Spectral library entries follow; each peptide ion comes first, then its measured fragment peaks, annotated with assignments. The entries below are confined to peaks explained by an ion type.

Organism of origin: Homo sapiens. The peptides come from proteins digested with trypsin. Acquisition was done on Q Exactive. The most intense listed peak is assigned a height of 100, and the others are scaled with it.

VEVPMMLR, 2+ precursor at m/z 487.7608
175.12 22 y1
201.11 4 int(PM-CO)
201.12 51 a2
229.10 5 int(PM)
229.12 83 b2
271.17 4 y2-NH3
288.20 6 y2
324.17 23 y5 2+
360.14 6 int(PMM)
419.24 8 y3
550.28 12 y4
630.30 5 y5-NH3
647.33 100 y5
746.40 36 y6
875.44 8 y7
Estimated probability: 0.99

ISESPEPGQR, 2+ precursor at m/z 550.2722
173.13 26 a2
175.12 12 y1
183.11 13 b2-H2O
185.09 6 int(SP)
189.09 7 int(SE-CO)
199.07 11 int(SE-H2O)
199.11 5 int(PE-CO)
201.12 28 b2
217.08 11 int(SE)
227.10 11 int(PE)
286.10 9 int(SES-H2O)
304.11 23 int(SES)
312.15 18 b3-H2O
342.17 22 y6 2+
385.69 12 y7 2+
440.22 10 y4-NH3
457.25 95 y4
541.27 12 prec-H2O 2+
586.29 6 y5
683.34 100 y6
770.38 54 y7
881.41 6 y8-H2O
899.41 37 y8
968.44 5 y9-H2O
969.42 5 y9-NH3
986.45 56 y9
Estimated probability: 0.99

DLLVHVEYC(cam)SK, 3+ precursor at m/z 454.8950
147.11 15 y1
201.12 100 a2
209.14 14 int(VH-CO)
216.13 6 y2-H2O
229.12 16 b2
234.14 17 y2
237.13 27 int(VH)
350.22 17 int(LVH)
394.17 10 y3
461.71 67 y7 2+
511.24 14 y8 2+
557.24 13 y4
567.78 11 y9 2+
686.28 23 y5
785.34 35 y6
922.40 12 y7
Estimated probability: 0.99

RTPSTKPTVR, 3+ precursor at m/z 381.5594
175.12 16 y1
185.09 5 int(PS)
236.65 27 y4 2+
274.19 5 y2
375.23 19 y3
376.21 12 b7-NH3 2+
424.23 7 b4-H2O
442.24 11 b4
455.27 7 y4-NH3
472.29 100 y4
515.29 23 a5
525.27 11 b5-H2O
543.29 21 b5
671.38 14 b6
Estimated probability: 0.99

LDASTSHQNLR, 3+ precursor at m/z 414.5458
175.12 100 y1
201.12 41 a2
334.18 25 y5 2+
377.70 26 y6 2+
428.22 20 y7 2+
471.74 30 y8 2+
507.26 41 y9 2+
530.31 52 y4
564.77 50 y10 2+
667.36 39 y5
754.39 33 y6
855.44 27 y7
Estimated probability: 0.99